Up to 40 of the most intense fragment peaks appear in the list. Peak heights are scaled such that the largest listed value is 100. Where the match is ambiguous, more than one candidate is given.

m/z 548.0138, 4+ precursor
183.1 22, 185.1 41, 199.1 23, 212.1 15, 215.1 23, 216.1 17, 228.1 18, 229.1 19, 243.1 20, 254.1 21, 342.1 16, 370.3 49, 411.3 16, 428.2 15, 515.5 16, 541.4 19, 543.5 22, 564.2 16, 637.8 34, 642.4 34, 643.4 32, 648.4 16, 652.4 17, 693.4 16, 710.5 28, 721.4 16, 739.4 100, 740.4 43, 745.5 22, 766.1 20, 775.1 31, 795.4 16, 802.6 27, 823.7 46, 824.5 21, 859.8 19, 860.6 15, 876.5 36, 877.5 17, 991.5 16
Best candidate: INNEDNSQFK(+8)DHPTLNER(+10)
Probability correct: 99%
Other contenders: n/a
Mods: a heavy SILAC label on K10 and a heavy SILAC label on R18; Monoisotopic mass: 2188.0264 Da; Share of listed intensity explained: 53%; Protein match: Serine/threonine-protein kinase tousled-like 1 (TLK1, Q9UKI8); Location: 438-455; Taxon: Homo sapiens; Residues the ladder does not order: I1-N2, E4-D5, S7-Q8, F9-K10, N16-E17
Fragment annotation:
185.1: y1 +R(+10)
428.2: y3 +NE
541.4: y4 +L
642.4: y5 +T
739.4: y6 +P
370.3: y6^2+
876.5: y7 +H
991.5: y8 +D
637.8: y10^2+ +FK(+8)
745.5: y12^2+ +SQ
802.6: y13^2+ +N
228.1: b2 +IN
342.1: b3 +N
411.3: y3-NH3
721.4: y6-H2O
648.4: b11-H2O^2+
740.4: y6 M+1
877.5: y7 M+1

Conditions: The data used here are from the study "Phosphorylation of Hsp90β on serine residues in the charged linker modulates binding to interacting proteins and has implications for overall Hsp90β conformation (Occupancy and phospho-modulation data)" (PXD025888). Sampled organism(s): Homo sapiens. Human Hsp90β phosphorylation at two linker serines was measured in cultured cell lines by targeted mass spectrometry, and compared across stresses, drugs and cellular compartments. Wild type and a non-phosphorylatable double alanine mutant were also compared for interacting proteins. Data were collected on Orbitrap Fusion. Low-resolution MS/MS; allow 0.5 m/z on fragment masses.